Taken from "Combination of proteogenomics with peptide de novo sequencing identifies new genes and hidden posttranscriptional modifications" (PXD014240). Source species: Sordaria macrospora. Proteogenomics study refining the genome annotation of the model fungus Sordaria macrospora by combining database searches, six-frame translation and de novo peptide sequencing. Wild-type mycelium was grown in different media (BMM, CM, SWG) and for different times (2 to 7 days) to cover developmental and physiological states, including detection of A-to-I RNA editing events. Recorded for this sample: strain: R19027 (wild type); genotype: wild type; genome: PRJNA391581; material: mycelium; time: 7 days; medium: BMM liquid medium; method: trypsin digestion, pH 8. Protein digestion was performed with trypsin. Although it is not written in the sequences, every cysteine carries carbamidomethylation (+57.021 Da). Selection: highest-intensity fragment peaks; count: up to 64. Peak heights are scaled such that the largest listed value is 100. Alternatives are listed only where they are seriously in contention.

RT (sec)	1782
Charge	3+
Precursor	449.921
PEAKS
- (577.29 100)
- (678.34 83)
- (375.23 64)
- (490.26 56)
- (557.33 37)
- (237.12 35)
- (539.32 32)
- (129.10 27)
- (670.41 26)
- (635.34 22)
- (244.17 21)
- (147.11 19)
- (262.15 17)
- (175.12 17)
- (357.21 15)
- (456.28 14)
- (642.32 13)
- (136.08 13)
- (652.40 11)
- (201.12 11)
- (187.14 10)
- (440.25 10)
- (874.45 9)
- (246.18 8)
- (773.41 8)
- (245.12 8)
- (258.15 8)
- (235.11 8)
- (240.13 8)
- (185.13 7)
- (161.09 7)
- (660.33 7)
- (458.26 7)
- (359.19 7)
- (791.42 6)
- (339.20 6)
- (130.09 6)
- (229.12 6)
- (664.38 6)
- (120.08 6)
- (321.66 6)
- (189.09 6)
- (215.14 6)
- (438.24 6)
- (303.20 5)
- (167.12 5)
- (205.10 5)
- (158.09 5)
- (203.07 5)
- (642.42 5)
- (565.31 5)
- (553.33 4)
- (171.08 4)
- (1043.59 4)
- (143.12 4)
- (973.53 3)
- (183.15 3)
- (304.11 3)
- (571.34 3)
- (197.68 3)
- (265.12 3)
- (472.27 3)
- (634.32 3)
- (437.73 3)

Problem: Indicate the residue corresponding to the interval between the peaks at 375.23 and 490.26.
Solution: Peak-to-peak difference 115.03; matches aspartate (D), residue mass 115.03.

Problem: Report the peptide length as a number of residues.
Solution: Peptide length = 12 residues.

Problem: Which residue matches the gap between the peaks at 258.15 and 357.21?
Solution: It works out to 99.06, which fits valine (V) (residue mass 99.07).

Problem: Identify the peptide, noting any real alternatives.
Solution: KEVVTLTSDLSR - 0.99

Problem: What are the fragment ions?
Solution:
158.09: y1-NH3+
161.09: TS-CO internal
171.08: TS-H2O internal
175.12: y1+
187.14: TL-CO internal
189.09: TS internal
201.12: VT internal
203.07: SD internal
215.14: TL internal
229.12: EV internal
237.12: y4-NH3++
240.13: b2-H2O+
245.12: y2-NH3+
258.15: b2+
262.15: y2+
304.11: TSD internal
339.20: b3-H2O+
357.21: b3+
375.23: y3+
437.73: y8-H2O++
456.28: b4+
490.26: y4+
539.32: b5-H2O+
557.33: b5+
577.29: y5+
642.42: a6+
652.40: b6-H2O+
660.33: y6-H2O+
670.41: b6+
678.34: y6+
773.41: y7-H2O+
791.42: y7+
874.45: y8-H2O+

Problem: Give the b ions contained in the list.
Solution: b2, b3, b4, b5 and b6.